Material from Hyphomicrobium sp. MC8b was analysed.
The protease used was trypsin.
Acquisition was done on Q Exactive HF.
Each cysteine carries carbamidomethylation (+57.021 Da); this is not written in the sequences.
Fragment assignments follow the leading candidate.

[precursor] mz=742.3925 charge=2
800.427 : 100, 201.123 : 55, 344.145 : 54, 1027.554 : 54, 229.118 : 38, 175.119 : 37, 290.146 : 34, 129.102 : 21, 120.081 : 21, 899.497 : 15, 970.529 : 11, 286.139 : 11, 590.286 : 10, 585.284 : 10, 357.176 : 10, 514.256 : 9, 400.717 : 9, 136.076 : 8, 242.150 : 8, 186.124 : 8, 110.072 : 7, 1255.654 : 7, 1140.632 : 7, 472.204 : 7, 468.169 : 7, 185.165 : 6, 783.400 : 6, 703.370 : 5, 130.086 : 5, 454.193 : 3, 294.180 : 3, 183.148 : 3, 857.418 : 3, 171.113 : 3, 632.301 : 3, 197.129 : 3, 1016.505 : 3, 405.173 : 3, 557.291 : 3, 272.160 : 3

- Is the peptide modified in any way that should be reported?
  No modifications to list.

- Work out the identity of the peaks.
  a2 = 201.123 | b3 = 344.145 | y10 = 1027.554 | b2 = 229.118 | y1 = 175.119 | y2 = 290.146 | y8 = 899.497 | y9 = 970.529 | int(DIG) = 286.139 | y5 = 590.286 | b6 = 585.284 | int(DIGA) = 357.176 | b5 = 514.256 | int(IGA) = 242.150 | int(GK) = 186.124 | y12 = 1255.654 | y11 = 1140.632 | int(IG) = 171.113 | int(PV) = 197.129 | y3 = 405.173 | a6 = 557.291

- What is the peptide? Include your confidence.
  {"DLDIGALPVGKDDR": "99%"}